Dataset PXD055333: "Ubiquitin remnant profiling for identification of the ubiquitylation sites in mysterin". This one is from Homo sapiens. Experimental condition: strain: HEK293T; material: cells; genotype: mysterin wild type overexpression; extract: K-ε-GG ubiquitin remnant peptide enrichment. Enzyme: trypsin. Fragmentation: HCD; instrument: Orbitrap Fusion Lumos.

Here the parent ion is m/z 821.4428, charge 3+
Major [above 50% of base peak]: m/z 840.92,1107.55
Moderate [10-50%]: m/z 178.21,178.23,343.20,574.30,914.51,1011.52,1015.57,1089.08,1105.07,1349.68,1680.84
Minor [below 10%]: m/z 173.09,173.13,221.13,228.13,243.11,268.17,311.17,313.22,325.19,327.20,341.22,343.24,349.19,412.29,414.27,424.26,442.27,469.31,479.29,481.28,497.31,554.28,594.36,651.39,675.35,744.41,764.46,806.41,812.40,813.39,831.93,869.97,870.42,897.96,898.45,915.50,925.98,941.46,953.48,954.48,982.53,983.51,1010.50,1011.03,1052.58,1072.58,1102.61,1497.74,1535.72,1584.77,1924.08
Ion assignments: y7 = 806.41, y8 = 953.48, y9 = 1010.50, y10 = 1107.55, y10(2+) = 554.28, y11 = 1349.68, y11(2+) = 675.35, y14 = 1680.84, y14(2+) = 840.92, y16(2+) = 925.98, y17(2+) = 982.53, y18(2+) = 1011.03, y20(2+) = 1089.08, b2 = 173.09, b4 = 343.20, b5 = 442.27, y14-H2O(2+) = 831.93, b3-H2O = 268.17, b4-H2O = 325.19, b5-H2O = 424.26, b6-H2O = 481.28, b7-H2O = 594.36, b8-H2O = 651.39, b9-H2O = 764.46, a5 = 414.27, int. GLG = 228.13, int. IGVG = 327.20, int. GLGL = 341.22, int. PSFK[GG] = 574.30, y8 M+1 = 954.48, y18(2+) M+1 = 1011.52
Possible identities: {"ATIGVGLGLPSFK[GG]PGFAEQSLMK": "99%"}
Mods: a diglycine remnant of ubiquitin on K13; Protein's organism: Homo sapiens; Order not fixed by the main ion series: A1-T2, G8-L9, P10-F12, A17-K23